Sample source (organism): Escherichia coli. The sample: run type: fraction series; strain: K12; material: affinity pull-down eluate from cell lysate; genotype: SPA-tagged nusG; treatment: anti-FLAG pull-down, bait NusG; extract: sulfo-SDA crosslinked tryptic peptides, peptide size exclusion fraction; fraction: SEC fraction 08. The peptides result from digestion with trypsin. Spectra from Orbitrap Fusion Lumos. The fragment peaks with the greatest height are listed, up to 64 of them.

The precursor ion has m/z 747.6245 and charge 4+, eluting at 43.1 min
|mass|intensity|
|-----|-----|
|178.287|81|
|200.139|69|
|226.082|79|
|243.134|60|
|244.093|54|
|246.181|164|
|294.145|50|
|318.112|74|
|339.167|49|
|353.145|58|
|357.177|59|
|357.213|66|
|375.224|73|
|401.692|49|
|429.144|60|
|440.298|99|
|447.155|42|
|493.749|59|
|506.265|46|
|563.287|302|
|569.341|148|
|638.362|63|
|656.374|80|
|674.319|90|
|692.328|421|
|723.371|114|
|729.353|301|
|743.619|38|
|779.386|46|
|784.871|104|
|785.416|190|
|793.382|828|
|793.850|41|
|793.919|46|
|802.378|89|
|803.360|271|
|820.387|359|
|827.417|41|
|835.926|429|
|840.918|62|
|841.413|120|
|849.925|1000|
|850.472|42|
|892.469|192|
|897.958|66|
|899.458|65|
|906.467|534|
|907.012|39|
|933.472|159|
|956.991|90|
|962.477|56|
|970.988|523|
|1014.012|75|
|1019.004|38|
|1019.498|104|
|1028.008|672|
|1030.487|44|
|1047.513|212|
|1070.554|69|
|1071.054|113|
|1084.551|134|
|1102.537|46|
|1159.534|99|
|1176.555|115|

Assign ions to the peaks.
int EN-H2O	226.082
int IE	243.134
int EN	244.093
y2	246.181
int EGM	318.112
int DQL	357.177
y3-H2O	357.213
y3	375.224
y7-H2O++	401.692
b4	440.298
int EGME	447.155
b9++	493.749
y4	506.265
y5	563.287
b5	569.341
b6-H2O	638.362
b6	656.374
y6-H2O	674.319
y6	692.328
b19+++	723.371
b13++	729.353
b14-NH3++	784.871
b7	785.416
b14++	793.382
y7-H2O	802.378
y7-NH3	803.360
y7	820.387
b15-H2O++	840.918
b15-NH3++	841.413
b15++	849.925
b16-NH3++	897.958
b8	899.458
b16++	906.467
y8	933.472
b17-NH3++	962.477
b17++	970.988
b18-H2O++	1019.004
b18-NH3++	1019.498
b18++	1028.008
y9-NH3	1030.487
y9	1047.513
b19++	1084.551
y10-NH3	1159.534
y10	1176.555

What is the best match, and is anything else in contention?
RAVIESENSAERDQLLENLQEGMEVK - almost certain, 99%

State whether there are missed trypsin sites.
No cut occurred after R1 and R12, so the count is 2.

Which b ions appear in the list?
b4, b5, b6, b7, b8, b9, b13, b14, b15, b16, b17, b18 and b19.